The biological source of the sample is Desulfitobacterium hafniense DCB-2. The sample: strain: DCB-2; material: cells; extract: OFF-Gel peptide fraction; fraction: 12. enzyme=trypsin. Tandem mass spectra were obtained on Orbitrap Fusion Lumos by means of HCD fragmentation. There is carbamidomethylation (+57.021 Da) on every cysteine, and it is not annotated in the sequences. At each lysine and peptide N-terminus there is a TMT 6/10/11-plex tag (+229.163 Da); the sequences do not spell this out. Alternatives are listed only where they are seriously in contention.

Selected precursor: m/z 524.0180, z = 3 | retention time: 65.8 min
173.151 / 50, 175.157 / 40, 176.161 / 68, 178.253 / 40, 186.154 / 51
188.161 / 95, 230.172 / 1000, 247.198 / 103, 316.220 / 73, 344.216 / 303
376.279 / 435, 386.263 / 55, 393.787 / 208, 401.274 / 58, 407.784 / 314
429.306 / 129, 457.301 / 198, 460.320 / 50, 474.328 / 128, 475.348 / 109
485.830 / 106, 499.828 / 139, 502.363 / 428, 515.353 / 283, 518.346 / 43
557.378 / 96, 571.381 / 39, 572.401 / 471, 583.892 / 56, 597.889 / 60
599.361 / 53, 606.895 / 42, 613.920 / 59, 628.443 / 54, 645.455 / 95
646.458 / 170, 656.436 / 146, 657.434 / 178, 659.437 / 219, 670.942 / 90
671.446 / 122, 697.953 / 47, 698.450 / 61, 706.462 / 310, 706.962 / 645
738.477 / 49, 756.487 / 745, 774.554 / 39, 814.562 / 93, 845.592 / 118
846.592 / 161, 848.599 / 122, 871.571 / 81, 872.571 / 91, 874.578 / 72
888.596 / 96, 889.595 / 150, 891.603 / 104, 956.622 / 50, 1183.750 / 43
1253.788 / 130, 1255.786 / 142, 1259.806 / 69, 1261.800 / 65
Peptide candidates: {"NLKPSPVK": "high, 99%"}
Modified residues: only the fixed ones
Molecular formula: C64[13C]12H131N14[15N]3O17
Intensity explained: 46%
Observed mass: 1569.032 Da
Fragment assignments: 376.279 y1 +K, 475.348 y2 +V, 572.401 y3 +P, 659.437 y4 +S, 756.487 y5 +P, 557.378 y6^2+ +K, 613.920 y7^2+ +L, 344.216 b1 +N, 457.301 b2 +L, 814.562 b3 +K, 407.784 b3^2+, 499.828 b5^2+ +PS, 597.889 b7^2+ +PV, 738.477 y5-18, 316.220 a1, 429.306 a2, 518.346 precursor-17^3+, 230.172 intact tag